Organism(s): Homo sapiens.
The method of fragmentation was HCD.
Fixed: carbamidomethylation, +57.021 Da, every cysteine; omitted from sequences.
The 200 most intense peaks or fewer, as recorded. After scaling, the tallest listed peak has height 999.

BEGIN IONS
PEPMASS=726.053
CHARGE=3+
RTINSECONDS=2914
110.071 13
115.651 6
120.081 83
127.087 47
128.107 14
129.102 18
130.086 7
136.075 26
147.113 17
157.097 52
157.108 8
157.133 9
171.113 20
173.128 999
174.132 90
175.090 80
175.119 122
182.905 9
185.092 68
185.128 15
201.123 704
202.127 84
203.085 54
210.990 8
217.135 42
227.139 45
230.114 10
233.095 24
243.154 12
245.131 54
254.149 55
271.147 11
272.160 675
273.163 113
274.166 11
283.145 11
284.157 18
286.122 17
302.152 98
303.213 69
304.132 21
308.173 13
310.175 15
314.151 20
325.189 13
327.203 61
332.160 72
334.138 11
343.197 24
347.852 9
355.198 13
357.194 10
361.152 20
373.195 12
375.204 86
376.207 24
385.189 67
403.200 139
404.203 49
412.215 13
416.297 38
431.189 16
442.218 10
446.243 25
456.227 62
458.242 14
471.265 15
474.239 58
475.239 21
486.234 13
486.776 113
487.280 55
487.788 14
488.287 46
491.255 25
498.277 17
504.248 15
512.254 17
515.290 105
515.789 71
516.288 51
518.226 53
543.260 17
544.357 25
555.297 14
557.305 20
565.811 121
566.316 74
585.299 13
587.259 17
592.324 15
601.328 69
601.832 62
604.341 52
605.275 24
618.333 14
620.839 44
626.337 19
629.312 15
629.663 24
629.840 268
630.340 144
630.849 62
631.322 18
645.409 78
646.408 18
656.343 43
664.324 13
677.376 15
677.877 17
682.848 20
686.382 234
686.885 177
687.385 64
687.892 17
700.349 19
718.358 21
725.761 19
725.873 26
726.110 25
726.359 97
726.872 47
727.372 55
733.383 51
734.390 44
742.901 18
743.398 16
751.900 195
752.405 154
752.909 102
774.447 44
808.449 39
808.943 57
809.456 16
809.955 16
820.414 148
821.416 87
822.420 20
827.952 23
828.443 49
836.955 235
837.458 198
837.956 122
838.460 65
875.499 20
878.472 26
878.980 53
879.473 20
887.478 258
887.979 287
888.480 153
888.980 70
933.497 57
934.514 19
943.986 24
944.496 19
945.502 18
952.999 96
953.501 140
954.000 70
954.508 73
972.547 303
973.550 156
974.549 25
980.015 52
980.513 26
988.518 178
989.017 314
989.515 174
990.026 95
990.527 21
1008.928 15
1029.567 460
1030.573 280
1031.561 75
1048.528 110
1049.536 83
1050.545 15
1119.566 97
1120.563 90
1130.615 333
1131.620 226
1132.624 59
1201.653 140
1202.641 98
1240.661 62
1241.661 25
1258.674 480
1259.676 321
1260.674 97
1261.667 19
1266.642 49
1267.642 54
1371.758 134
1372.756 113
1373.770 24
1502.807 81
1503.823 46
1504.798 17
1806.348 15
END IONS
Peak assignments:
157.108 y1-H2O+
157.133 internal LA-CO
171.113 internal GL
173.128 a2+
174.132 a2+ iso1
175.090 internal AM-CO
175.119 y1+
185.128 internal LA
201.123 b2+
202.127 b2+ iso1
203.085 internal AM
217.135 internal LM-CO
230.114 internal TQ
233.095 internal MT
245.131 internal LM
254.149 b3-H2O+
272.160 b3+
273.163 b3+ iso1
274.166 b3+ iso2
286.122 internal AMT-H2O
302.152 internal GLM
303.213 y2+
304.132 internal AMT
325.189 internal TQI-H2O
343.197 internal TQI
361.152 internal AMTG
375.204 a4+
376.207 a4+ iso1
385.189 b4-H2O+
403.200 b4+
404.203 b4+ iso1
416.297 y3+
486.234 b5-H2O+
486.776 y8++
487.280 y8++ iso1
504.248 b5+
515.290 y9++
515.789 y9++ iso1
516.288 y9++ iso2
543.260 b6-H2O+
544.357 y4+
565.811 y10++
566.316 y10++ iso1
592.324 y11-H2O++
601.328 y11++
601.832 y11++ iso1
620.839 y12-H2O++
629.840 y12++
630.340 y12++ iso1
645.409 y5+
646.408 y5+ iso1
656.343 b7-H2O+
677.376 y13-H2O++
677.877 y13-H2O++ iso1
686.382 y13++
686.885 y13++ iso1
687.385 y13++ iso2
687.892 y13++ iso3
742.901 y14-H2O++
743.398 y14-H2O++ iso1
751.900 y14++
752.405 y14++ iso1
752.909 y14++ iso2
774.447 y6+
808.449 y15++
827.952 y16-H2O++
828.443 y16-NH3++
836.955 y16++
837.458 y16++ iso1
837.956 y16++ iso2
838.460 y16++ iso3
875.499 y7+
878.472 y17-H2O++
878.980 y17-H2O++ iso1
887.478 y17++
887.979 y17++ iso1
888.480 y17++ iso2
888.980 y17++ iso3
943.986 y18-H2O++
952.999 y18++
953.501 y18++ iso1
954.000 y18++ iso2
954.508 y18++ iso3
972.547 y8+
973.550 y8+ iso1
974.549 y8+ iso2
988.518 y19++
989.017 y19++ iso1
989.515 y19++ iso2
1029.567 y9+
1030.573 y9+ iso1
1130.615 y10+
1131.620 y10+ iso1
1132.624 y10+ iso2
1201.653 y11+
1240.661 y12-H2O+
1241.661 y12-H2O+ iso1
1258.674 y12+
1259.676 y12+ iso1
1260.674 y12+ iso2
1261.667 y12+ iso3
1371.758 y13+
1372.756 y13+ iso1
1373.770 y13+ iso2
1502.807 y14+
1503.823 y14+ iso1
Plausible peptides:
  SLAMTGLMLGATGPTETQIKR | 0.99
Chemical formula: C92H162N26O30S2 | Monoisotopic mass: 2175.1392 Da | Bonds covered: 19 of 20 | Protein match: Protein Z-dependent protease inhibitor (SERPINA10, Q9UK55) | Protein positions: 106-126 | Precursor neutral mass: 2175.137 Da
Likely also present: SPFADLSELSATGR/2 at m/z 725.86, with b2+ 185.092, b3+ 332.160, y5+ 491.255, b5+ 518.226, y6+ 604.341, y7+ 733.383, y8+ 820.414, y9+ 933.497, y10+ 1048.528, y11+ 1119.566